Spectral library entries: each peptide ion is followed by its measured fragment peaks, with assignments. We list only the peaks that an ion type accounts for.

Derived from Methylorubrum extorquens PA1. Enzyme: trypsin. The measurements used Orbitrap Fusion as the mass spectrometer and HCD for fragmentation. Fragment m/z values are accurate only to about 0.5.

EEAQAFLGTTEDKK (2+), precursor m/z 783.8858
129.10 [22] "y1-H2O", 147.17 [23] "y1", 231.10 [18] "a2", 259.12 [30] "b2", 275.20 [21] "y2", 330.12 [22] "b3", 440.17 [27] "b4-H2O", 511.22 [33] "b5-H2O"
529.29 [19] "b5", 603.35 [14] "y5-NH3", 620.29 [15] "y5", 654.86 [34] "y12++", 703.41 [22] "y6-H2O", 719.57 [17] "y13++", 721.51 [19] "y6", 775.07 [78] "precursor-H2O++"
778.42 [100] "y7", 779.40 [19] "y7 13C", 891.54 [68] "y8", 892.68 [28] "y8 13C", 1038.60 [70] "y9", 1039.64 [24] "y9 13C", 1109.65 [66] "y10", 1110.64 [21] "y10 13C"
Posterior probability: 99%

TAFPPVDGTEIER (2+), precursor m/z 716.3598
120.22 [9] "imm(F)", 173.08 [8] "b2", 175.18 [6] "y1", 320.10 [3] "b3", 417.31 [8] "y3 or b4", 556.73 [100] "y10++", 819.41 [5] "y7", 918.58 [2] "y8"
1015.67 [11] "y9 or b10", 1112.72 [6] "y10"
Posterior probability: 99%

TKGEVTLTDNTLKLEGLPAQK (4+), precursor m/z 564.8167
259.24 [44] "a3", 443.27 [100] "y4", 510.33 [40] "y14+++", 515.46 [36] "b5", 556.57 [29] "y5", 598.47 [44] "b6-H2O", 616.44 [67] "b6", 617.47 [28] "b6 13C"
656.72 [40] "y12++", 705.16 [39] "y13-H2O++", 714.07 [81] "y13++", 729.54 [30] "b7", 764.69 [92] "y14++", 855.59 [63] "y8", 945.59 [53] "b9"
Posterior probability: 99%

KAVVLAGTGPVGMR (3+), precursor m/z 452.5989
158.12 [5] "y1-NH3", 175.13 [14] "y1", 183.15 [5] "b2-NH3", 280.21 [59] "y5++", 291.88 [8] "b6++", 299.26 [9] "b3", 308.70 [6] "y6++", 363.07 [73] "y3"
364.20 [9] "y3 13C", 390.31 [9] "b9-H2O++", 398.30 [22] "b4", 462.20 [47] "y4", 463.26 [11] "y4 13C", 483.39 [10] "a5", 511.36 [47] "b5", 512.38 [10] "b5 13C"
542.30 [6] "y5-NH3", 559.34 [100] "y5", 560.34 [27] "y5 13C", 582.50 [19] "b6", 583.39 [6] "b6 13C", 616.37 [56] "y6", 617.34 [9] "y6 13C", 639.57 [14] "b7"
640.51 [5] "b7 13C", 717.52 [5] "y7", 774.53 [11] "y8", 779.51 [12] "b9-H2O", 797.53 [8] "b9"
Posterior probability: 99%